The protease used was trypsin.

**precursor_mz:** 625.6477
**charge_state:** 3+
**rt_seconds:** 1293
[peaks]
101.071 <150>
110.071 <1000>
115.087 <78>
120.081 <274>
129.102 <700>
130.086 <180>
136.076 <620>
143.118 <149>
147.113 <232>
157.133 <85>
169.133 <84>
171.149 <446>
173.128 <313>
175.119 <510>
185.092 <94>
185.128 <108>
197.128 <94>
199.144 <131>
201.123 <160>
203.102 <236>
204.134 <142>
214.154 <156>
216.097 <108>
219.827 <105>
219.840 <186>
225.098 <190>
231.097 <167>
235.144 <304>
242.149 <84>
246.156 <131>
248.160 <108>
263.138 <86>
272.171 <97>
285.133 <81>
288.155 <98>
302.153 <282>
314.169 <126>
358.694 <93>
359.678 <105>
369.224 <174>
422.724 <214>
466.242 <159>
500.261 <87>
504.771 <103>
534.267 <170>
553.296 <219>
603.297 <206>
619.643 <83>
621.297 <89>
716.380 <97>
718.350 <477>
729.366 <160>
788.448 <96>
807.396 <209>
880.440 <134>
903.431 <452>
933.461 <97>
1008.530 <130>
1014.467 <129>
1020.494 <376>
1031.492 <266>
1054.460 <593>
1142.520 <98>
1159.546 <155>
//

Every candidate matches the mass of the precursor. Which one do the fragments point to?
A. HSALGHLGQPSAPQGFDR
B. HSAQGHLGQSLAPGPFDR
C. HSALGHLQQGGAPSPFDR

C, peptide HSALGHLQQGGAPSPFDR. Matched ions (b and y): 8 for A, 3 for B and 15 for C.

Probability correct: 99%
What each peak is: {"175.12": "y1+", "534.27": "y4+", "621.30": "y5+", "718.35": "y6+", "359.68": "y6++", "903.43": "y9+", "1031.49": "y10+", "1159.55": "y11+", "225.10": "b2+", "466.24": "b5+", "603.30": "b6+", "302.15": "b6++", "716.38": "b7+", "358.69": "b7++", "422.72": "b8++", "1014.47": "y10-NH3+", "1142.52": "y11-NH3+", "619.64": "precursor-H2O+++", "242.15": "int. ALG", "101.07": "imm(Q)", "110.07": "imm(H)", "120.08": "imm(F)"}